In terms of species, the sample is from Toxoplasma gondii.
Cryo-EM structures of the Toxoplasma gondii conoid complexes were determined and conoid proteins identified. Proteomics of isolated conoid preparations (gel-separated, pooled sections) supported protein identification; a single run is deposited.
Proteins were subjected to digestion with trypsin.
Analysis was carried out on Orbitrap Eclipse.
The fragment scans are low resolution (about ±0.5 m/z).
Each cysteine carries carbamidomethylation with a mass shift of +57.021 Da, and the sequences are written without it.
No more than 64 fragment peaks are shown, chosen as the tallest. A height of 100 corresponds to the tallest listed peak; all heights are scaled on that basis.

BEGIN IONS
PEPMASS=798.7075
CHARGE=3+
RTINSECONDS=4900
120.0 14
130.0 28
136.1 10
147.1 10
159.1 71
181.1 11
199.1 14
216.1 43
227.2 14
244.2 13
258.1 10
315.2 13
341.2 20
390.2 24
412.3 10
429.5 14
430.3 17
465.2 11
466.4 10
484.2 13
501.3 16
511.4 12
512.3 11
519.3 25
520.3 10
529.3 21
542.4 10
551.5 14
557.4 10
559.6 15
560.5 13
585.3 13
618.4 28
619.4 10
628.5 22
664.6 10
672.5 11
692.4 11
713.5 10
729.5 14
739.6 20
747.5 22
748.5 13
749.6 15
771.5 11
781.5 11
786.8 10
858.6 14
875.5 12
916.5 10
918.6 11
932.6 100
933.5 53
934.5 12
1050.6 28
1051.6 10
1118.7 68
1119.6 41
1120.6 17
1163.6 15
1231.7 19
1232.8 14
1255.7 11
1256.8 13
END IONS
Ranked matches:
- SQVDVYGEDGLLWGQEVENEK | 99%
Mods: none; Error: -0.7 ppm; Bonds covered: 15 of 20; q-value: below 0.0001; Protein: Uncharacterized protein (TGME49_227000, S8F125); Position in protein: 573-593; Neutral mass: 2393.101 Da
Peak identities:
147.1,y1+
390.2,y3+
519.3,y4+
618.4,y5+
747.5,y6+
875.5,y7+
932.6,y8+
1118.7,y9+
1231.7,y10+
216.1,b2+
315.2,b3+
430.3,b4+
529.3,b5+
692.4,b6+
1050.6,b10+
1163.6,b11+
199.1,b2-NH3+
412.3,b4-H2O+
511.4,b5-H2O+
136.1,Imm-Y
159.1,Imm-W
520.3,y4+ isotope
619.4,y5+ isotope
748.5,y6+ isotope
1051.6,b10+ isotope
1119.6,y9+ isotope
1232.8,y10+ isotope